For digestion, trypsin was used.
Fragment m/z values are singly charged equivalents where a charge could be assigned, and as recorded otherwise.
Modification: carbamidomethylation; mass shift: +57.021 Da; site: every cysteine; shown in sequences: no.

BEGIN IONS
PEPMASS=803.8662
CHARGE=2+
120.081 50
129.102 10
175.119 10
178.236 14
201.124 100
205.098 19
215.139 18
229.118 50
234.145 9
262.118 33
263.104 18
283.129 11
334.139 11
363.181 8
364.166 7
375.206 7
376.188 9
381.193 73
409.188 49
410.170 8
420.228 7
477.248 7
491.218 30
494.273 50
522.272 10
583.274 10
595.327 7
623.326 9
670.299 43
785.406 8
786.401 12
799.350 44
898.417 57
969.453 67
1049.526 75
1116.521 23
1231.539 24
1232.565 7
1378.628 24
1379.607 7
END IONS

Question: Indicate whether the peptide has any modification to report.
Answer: The answer is no.

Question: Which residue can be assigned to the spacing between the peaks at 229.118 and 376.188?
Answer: The spacing of 147.070 matches phenylalanine (F), whose residue mass is 147.068.

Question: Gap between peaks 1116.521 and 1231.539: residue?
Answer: The residue matching the gap of 115.018 is aspartate (D), residue mass 115.027.

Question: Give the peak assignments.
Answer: y2 +SK at 234.145, y3 +E at 363.181, y5 +GY at 583.274, y6 +S at 670.299, y7 +E at 799.350, y8 +V at 898.417, y9 +A at 969.453, y10 +F at 1116.521, y11 +D at 1231.539, y12 +F at 1378.628, b2 +DI at 229.118, b3 +F at 376.188, b4 +D at 491.218, y1-H2O at 129.102, a2 at 201.124, internal FD at 263.104, internal DFA at 334.139, internal FDF at 410.170, imm F at 120.081

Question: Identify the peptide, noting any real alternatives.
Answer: DIFDFAVESGYESK
Conf.: 99%
Close rivals: none found

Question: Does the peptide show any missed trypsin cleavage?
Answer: No.

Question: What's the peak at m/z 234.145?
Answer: m/z 234.145 is due to y2, that is, the last 2 residues (SK), charge 1+.

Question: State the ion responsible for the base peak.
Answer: mz=201.124; ion=a2; description=the first 2 residues (DI), charge 1+, minus CO